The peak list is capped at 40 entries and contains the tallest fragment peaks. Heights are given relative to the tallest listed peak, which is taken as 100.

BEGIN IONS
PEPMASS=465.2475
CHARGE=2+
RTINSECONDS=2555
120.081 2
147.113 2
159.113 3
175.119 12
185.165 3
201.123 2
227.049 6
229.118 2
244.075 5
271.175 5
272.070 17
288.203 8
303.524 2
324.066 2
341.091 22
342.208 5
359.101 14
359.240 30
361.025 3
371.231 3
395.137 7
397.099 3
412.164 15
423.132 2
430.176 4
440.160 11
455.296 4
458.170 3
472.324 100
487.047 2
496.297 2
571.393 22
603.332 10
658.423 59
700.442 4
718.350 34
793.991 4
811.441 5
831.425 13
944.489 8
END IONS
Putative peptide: C[Carbamidomethyl]Q[Ammonia-loss]SVLAIR (probable)
Modifications: carbamidomethylation on C1 and ammonia loss on Q2
Formula: C39H68N12O12S
Theoretical neutral mass: 928.4800 Da
Precursor mass error: +0.4 ppm
Cleavages seen: 6 of 7
Protein: Uncharacterized protein (CHLRE_02g077850v5, A0A2K3E0A7)
Protein positions: 699-706
Taxon: Chlamydomonas reinhardtii
Observed mass: 928.480 Da
Annotation: 175.119 = y1 +R; 288.203 = y2 +I; 359.240 = y3 +A; 472.324 = y4 +L; 571.393 = y5 +V; 658.423 = y6 +S; 272.070 = b2 +C[Carbamidomethyl]Q[Ammonia-loss]; 359.101 = b3 +S; 458.170 = b4 +V; 271.175 = y2-NH3; 455.296 = y4-NH3; 341.091 = b3-H2O; 440.160 = b4-H2O; 244.075 = a2; 430.176 = a4; 371.231 = internal SVLA

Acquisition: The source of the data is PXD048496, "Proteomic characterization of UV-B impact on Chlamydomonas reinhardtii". Sampled organism(s): Chlamydomonas reinhardtii. Sample details: material: cells, membrane-enriched pellet; treatment: control (UV-B blocked); time: 16 h; medium: High Salt Medium. Peptides were produced with trypsin as the protease. Instrument used: Q Exactive HF.